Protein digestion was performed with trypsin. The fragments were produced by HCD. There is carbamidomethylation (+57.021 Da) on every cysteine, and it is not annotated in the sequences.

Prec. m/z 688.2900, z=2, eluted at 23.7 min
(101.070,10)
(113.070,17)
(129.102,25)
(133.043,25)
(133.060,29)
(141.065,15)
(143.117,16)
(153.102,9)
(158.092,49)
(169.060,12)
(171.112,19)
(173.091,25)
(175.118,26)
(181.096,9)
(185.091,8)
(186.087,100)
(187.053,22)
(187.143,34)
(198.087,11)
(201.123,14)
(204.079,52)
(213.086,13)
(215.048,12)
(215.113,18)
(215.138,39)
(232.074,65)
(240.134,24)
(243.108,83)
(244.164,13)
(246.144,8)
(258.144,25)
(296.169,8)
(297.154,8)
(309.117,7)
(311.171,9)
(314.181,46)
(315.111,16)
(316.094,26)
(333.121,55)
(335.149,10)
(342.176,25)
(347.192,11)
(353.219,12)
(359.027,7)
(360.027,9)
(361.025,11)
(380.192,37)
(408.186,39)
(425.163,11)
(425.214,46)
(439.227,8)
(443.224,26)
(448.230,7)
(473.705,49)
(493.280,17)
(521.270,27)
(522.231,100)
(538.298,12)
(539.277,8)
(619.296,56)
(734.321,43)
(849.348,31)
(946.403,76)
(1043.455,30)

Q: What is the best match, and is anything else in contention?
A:
  CATPPDDGNLCR, probability 0.99

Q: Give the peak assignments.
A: {"175.118": "y1", "335.149": "y2", "448.230": "y3", "619.296": "y5", "734.321": "y6", "849.348": "y7", "946.403": "y8", "473.705": "y8 2+", "1043.455": "y9", "522.231": "y9 2+", "232.074": "b2", "333.121": "b3", "158.092": "y1-NH3", "315.111": "b3-H2O", "133.043": "a1", "204.079": "a2", "173.091": "internal AT", "185.091": "internal PD-CO", "213.086": "internal PD", "425.163": "internal PPDD"}